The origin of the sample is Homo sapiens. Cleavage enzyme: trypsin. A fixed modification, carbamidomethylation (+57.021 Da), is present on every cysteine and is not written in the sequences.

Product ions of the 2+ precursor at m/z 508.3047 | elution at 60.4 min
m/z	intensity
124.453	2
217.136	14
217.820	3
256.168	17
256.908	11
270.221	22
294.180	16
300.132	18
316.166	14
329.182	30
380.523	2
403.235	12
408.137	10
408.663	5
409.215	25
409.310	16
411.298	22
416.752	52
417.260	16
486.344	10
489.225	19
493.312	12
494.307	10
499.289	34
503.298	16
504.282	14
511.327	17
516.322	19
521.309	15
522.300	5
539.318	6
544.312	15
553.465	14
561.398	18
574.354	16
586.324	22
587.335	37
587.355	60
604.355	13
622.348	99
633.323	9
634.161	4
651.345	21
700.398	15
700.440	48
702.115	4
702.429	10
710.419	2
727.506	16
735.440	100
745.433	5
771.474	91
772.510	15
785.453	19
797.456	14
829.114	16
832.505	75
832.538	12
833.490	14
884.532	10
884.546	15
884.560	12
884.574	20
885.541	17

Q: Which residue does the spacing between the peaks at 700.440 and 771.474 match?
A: Measured gap 71.034 versus residue mass 71.037: a match to alanine (A).

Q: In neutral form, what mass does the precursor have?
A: 1014.595 Da, where the mass equals 2 times (m/z − 1.00728).

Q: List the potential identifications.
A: {"MLALALLDR": "secure, 99%"}

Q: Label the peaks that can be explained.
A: a2 217.136 | int ALA 256.168 | y5++ 294.180 | b3 316.166 | y3 403.235 | int LALL 411.298 | y4-NH3 499.289 | y4 516.322 | y5 587.355 | y6 700.440 | y7 771.474 | y8 884.560

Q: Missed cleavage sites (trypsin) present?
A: It has none.

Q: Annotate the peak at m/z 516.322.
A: m/z 516.322 corresponds to y4, i.e. the last 4 residues (LLDR), charge 1+.